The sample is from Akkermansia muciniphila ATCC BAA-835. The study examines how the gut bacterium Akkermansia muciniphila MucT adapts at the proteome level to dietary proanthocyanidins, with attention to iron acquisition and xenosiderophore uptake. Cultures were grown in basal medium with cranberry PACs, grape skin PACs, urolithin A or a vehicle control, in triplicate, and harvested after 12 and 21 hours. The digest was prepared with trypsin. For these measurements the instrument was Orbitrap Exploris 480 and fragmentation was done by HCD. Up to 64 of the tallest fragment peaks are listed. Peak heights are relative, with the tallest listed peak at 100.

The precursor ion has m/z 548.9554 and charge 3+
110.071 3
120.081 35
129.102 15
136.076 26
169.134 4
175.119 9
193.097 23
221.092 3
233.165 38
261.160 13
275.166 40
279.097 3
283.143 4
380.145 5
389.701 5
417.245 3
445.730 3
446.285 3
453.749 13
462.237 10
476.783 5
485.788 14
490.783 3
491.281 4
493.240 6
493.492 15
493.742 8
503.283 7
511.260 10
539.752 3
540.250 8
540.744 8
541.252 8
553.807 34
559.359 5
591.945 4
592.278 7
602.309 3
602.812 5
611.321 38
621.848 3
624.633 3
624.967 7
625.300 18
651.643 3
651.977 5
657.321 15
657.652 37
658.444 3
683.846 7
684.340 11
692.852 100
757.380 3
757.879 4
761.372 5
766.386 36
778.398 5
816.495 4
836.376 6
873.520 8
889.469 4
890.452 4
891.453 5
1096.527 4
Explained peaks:
m/z 175.119: y(1) +R
m/z 275.166: y(4)++ +FRA
m/z 778.398: y(7) +GGD
m/z 389.701: y(7)++
m/z 453.749: y(8)++ +K
m/z 503.283: y(9)++ +V
m/z 553.807: y(10)++ +T
m/z 611.321: y(11)++ +D
m/z 692.852: y(12)++ +Y
m/z 462.237: y(12)+++
m/z 766.386: y(13)++ +F
m/z 511.260: y(13)+++
m/z 261.160: b(2) +LF
m/z 1096.527: b(10)
m/z 761.372: y(7)-NH3
m/z 889.469: y(8)-NH3
m/z 602.812: y(11)-NH3++
m/z 683.846: y(12)-H2O++
m/z 684.340: y(12)-NH3++
m/z 757.380: y(13)-H2O++
m/z 757.879: y(13)-NH3++
m/z 540.250: b(10)-NH3++
m/z 233.165: a(2)
m/z 279.097: internal YD
m/z 380.145: internal YDT
m/z 120.081: immonium F
m/z 136.076: immonium Y
Rank 1: LFYDTVKGGDFRAR - secure
Elemental formula: C75H113N21O21; Theoretical neutral mass: 1643.8420 Da; Error: +1.4 ppm; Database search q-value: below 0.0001; From protein: succinate dehydrogenase (Amuc_0985, B2UQS9); Location: 104-117; Species: Akkermansia muciniphila; Neutral mass: 1643.844 Da; Stretches of unproven order: G8-D10, F11-A13